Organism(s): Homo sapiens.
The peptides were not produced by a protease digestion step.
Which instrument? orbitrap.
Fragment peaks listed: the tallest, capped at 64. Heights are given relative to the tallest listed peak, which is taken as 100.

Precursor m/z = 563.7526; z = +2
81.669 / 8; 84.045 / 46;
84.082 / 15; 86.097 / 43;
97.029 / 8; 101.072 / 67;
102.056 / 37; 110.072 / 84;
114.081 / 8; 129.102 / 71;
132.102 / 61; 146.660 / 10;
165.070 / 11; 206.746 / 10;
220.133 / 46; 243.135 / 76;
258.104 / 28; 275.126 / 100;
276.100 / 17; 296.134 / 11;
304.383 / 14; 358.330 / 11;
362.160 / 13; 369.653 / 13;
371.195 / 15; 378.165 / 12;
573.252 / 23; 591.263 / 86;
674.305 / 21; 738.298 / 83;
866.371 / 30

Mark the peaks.
* 132.102 = y1
* 275.126 = b2
* 362.160 = b3
* 591.263 = b5
* 296.134 = b5^2+
* 738.298 = b6
* 369.653 = b6^2+
* 866.371 = b7
* 243.135 = y2-18
* 371.195 = y3-18
* 573.252 = b5-18
* 674.305 = b6-64
* 276.100 = int(QM[Oxidation])
* 84.045 = imm(E-18)
* 86.097 = imm(L/I)
* 101.072 = imm(Q)
* 102.056 = imm(E)
* 110.072 = imm(H)

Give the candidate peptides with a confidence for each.
HHSTQM[Oxidation]QEL
Confidence: 99%
Alternative assignments: none found

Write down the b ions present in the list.
b2, b3, b5, b6 and b7.